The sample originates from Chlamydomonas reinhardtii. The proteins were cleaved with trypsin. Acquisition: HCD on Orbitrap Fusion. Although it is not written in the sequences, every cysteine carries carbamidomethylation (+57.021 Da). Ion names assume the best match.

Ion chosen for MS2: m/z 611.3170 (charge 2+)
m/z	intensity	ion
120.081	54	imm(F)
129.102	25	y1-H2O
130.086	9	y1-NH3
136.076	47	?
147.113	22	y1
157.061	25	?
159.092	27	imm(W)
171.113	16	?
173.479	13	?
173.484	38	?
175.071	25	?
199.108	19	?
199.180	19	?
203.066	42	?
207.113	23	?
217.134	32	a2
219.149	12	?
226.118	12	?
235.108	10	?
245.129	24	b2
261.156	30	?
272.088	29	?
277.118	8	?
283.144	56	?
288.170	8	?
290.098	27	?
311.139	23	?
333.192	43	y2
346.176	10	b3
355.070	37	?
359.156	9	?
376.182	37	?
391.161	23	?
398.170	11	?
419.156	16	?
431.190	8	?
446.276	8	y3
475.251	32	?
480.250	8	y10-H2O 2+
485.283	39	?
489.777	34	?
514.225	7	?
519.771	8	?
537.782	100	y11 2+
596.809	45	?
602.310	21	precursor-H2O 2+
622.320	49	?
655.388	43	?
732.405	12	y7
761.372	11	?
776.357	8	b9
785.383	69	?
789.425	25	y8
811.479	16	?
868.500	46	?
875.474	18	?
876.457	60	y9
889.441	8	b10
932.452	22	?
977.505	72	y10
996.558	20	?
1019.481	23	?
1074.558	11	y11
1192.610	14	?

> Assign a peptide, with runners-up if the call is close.
FPTSGGTGAIWK
Match probability: 99%
Likely co-fragmented peptide: SDSFYFVDNK, charge 2, m/z 611.28; its peaks: b2 203.066, y2 261.156, b3 290.098, y3 376.182, y4 475.251, y5 622.320, y6 785.383, y7 932.452, y8 1019.481